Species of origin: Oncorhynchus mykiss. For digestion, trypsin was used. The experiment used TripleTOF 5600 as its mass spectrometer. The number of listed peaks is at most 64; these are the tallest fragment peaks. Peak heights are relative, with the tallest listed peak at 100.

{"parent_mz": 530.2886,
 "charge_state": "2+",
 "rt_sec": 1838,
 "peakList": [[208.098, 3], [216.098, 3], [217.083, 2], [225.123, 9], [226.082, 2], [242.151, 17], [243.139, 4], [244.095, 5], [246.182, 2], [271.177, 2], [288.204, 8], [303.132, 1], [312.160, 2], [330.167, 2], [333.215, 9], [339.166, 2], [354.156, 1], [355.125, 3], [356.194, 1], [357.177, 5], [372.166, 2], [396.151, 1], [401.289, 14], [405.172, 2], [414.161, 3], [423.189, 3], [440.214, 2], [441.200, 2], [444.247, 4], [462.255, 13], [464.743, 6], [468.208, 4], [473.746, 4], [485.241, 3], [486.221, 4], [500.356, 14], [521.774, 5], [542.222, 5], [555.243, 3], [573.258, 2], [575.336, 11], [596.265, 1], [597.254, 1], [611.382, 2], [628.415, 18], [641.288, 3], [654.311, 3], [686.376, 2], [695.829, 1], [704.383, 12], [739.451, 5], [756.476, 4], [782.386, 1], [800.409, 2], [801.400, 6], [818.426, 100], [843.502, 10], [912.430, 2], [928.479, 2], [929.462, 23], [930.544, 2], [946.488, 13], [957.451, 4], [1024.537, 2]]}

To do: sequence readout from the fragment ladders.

A precursor at m/z 530.2886 with charge 2+ means a neutral mass of 1058.563 Da.

Starting from water plus a proton (19.018), the y series reads from the C-terminus:
y2 246.182: +227.164 = maybe K + V; order not shown
y3 333.215: +87.033 = S
y4 462.255: +129.040 = E
y5 575.336: +113.081 = L/I
y6 704.383: +129.047 = E
y7 818.426: +114.043 = N
y8 946.488: +128.062 = Q
Beyond the last y ion, up to the whole peptide (MH+): 113.08 = L/I

Reading the b ions from the N-terminus, with a proton (1.007) as the start:
b2 242.151: +241.144 = maybe L/I + Q; order not shown
b3 356.194: +114.043 = N
b4 485.241: +129.047 = E

From these steps alone: LQNELES<227.164>. Each L may be isoleucine.

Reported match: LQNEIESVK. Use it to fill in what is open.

227.164 Da is VK, whose residues add up to 227.163.
Calculated mass 1058.561 Da; observed 1058.563 Da.

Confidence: 99%
Fragment annotation: 246.182: y2 +VK, 333.215: y3 +S, 462.255: y4 +E, 575.336: y5 +I, 704.383: y6 +E, 818.426: y7 +N, 946.488: y8 +Q, 473.746: y8++, 242.151: b2 +LQ, 356.194: b3 +N, 485.241: b4 +E, 444.247: y4-H2O, 686.376: y6-H2O, 800.409: y7-H2O, 801.400: y7-NH3, 928.479: y8-H2O, 929.462: y8-NH3, 464.743: y8-H2O++, 225.123: b2-NH3, 339.166: b3-NH3, 468.208: b4-NH3, 521.774: precursor-NH3++, 216.098: int. NE-CO, 217.083: int. ES, 226.082: int. NE-H2O, 244.095: int. NE, 330.167: int. IES, 357.177: int. NEI, 486.221: int. NEIE